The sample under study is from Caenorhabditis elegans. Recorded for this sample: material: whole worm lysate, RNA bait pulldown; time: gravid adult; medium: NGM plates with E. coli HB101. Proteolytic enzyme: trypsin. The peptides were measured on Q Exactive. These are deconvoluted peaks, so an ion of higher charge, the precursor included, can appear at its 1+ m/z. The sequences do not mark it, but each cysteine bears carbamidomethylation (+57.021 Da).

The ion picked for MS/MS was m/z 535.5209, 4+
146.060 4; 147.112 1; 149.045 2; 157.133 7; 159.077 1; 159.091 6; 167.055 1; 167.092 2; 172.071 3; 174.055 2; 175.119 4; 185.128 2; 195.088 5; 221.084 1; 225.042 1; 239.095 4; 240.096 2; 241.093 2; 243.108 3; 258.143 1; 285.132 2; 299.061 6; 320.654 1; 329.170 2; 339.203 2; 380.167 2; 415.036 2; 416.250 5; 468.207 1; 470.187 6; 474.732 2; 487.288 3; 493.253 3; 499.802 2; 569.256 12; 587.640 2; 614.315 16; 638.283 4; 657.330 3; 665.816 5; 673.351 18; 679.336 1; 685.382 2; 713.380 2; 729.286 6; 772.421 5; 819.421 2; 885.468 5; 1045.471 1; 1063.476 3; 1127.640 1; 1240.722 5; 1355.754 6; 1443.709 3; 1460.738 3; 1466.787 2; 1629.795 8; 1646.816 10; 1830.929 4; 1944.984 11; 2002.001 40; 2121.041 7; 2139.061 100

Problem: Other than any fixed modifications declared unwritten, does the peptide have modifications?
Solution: The answer is no.

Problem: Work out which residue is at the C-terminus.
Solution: Arginine, i.e. R.

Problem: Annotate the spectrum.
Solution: 175.119 [y1]; 819.421 [y6]; 474.732 [y7²⁺]; 1460.738 [y11]; 1646.816 [y12]; 1830.929 [y14]; 1944.984 [y15]; 2002.001 [y16]; 195.088 [b2]; 380.167 [b4]; 493.253 [b5]; 679.336 [b6]; 665.816 [y10-NH3²⁺]; 1443.709 [y11-NH3]; 1629.795 [y12-NH3]; 167.092 [a2]; 2139.061 [p]; 243.108 [int GNA]; 159.091 [imm. W]

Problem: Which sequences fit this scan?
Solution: HGNALWLNERECSIQRR
Chance of being right: 99%